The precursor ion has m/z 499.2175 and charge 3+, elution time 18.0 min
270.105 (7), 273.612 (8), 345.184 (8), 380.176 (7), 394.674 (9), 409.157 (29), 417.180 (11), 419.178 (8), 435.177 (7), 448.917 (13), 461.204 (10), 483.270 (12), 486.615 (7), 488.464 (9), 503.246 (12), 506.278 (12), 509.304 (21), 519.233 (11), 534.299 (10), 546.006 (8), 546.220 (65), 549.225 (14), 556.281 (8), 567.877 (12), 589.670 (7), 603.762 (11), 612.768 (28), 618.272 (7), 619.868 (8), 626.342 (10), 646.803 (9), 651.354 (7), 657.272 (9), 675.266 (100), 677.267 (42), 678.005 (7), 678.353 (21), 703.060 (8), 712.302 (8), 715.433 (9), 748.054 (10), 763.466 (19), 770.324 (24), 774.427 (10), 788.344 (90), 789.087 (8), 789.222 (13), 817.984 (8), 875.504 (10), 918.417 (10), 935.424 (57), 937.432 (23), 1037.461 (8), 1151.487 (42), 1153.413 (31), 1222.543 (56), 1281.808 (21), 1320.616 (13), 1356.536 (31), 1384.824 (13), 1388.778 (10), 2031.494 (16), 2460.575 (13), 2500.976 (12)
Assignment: AAMADTFLEHMCR (prob. 99%)
Chemical formula: C62H98N18O19S3
Cleavages seen: 7 of 12
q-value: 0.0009
Protein's organism: Mus musculus
Precursor neutral mass: 1494.631 Da
Order not fixed by the main ion series: A1-M3, D5-T6, M11-R13
Fragment matches: y_4²⁺ at 273.612, y_6²⁺ at 394.674, y_3 at 409.157, y_4 at 546.220, y_5-H2O at 657.272, y_5 at 675.266, y_6-H2O at 770.324, y_6 at 788.344, y_7 at 935.424, y_9 at 1151.487, y_10 at 1222.543

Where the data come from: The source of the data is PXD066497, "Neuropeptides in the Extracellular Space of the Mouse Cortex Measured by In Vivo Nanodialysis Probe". The sample comes from Mus musculus. Was there a digestion step? No, the peptides were measured without protease treatment. The mass spectrometer was timsTOF Pro.